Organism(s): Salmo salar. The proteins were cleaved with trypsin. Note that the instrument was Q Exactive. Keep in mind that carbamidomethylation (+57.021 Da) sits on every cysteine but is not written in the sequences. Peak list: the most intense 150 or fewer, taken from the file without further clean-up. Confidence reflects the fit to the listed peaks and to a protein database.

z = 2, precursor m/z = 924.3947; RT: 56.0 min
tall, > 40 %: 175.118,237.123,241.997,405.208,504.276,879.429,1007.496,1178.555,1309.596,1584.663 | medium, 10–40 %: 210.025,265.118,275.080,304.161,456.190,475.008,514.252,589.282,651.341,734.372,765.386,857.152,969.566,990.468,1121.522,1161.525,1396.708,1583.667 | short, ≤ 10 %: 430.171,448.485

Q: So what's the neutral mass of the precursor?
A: (m/z − 1.00728) × 2 = 1846.775 Da.

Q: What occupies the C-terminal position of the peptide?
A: R, arginine.

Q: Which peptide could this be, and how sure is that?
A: {"TYGGCMGNQNNFVTER": "99%"}

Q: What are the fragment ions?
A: y10 (1178.555), y3 (405.208), a2 (237.123), y14 iso1 (1584.663), y1 (175.118), y11 (1309.596), y4 (504.276), y7 (879.429), y8 (1007.496), y14 (1583.667), int. GGC (275.080), y6 (765.386), y5 (651.341), b2 (265.118), y10-NH3 (1161.525), y9 (1121.522), y8-NH3 (990.468), y2 (304.161)

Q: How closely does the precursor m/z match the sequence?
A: The mass error is +1.2 ppm, as the calculated m/z is 924.3936.

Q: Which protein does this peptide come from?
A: Protein AMBP (LOC100136563, A0A1S3LTN7), residues 264 to 279 (other genes whose proteins hold it: 2).

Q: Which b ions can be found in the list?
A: b2.

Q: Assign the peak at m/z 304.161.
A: m/z 304.161 represents y2, namely the last 2 residues (ER), charge 1+.